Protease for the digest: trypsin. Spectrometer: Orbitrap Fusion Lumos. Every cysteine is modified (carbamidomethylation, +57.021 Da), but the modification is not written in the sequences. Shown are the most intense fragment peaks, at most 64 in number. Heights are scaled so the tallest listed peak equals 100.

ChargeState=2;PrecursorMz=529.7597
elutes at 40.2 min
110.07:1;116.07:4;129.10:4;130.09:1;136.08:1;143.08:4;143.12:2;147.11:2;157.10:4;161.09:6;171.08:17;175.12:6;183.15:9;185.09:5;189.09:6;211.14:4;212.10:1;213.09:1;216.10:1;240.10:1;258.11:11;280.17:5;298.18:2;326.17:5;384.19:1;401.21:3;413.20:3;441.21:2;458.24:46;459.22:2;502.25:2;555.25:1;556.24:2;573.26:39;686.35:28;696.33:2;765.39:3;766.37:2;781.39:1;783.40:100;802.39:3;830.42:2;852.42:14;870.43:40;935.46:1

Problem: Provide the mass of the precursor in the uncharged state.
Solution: 1057.505 Da = 2 × (m/z − 1.00728).

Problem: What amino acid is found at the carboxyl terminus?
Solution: Residue: arginine (R).

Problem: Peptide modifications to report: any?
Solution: No modification to report.

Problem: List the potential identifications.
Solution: STSPLDGPER (prob. 99%)

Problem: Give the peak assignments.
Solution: 157.10 internal SP-CO | 161.09 a2 | 171.08 b2-H2O | 175.12 y1 | 183.15 internal PL-CO | 185.09 internal SP | 189.09 b2 | 211.14 internal PL | 258.11 b3-H2O | 280.17 internal SPL-H2O | 298.18 internal SPL | 326.17 internal PLD | 384.19 y3-NH3 | 401.21 y3 | 413.20 internal SPLD | 441.21 y4-NH3 | 458.24 y4 | 555.25 y5-H2O | 556.24 y5-NH3 | 573.26 y5 | 686.35 y6 | 765.39 y7-H2O | 766.37 y7-NH3 | 783.40 y7 | 852.42 y8-H2O | 870.43 y8

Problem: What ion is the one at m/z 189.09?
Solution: The peak at m/z 189.09 is the ion b2, which here means the first 2 residues (ST), charge 1+.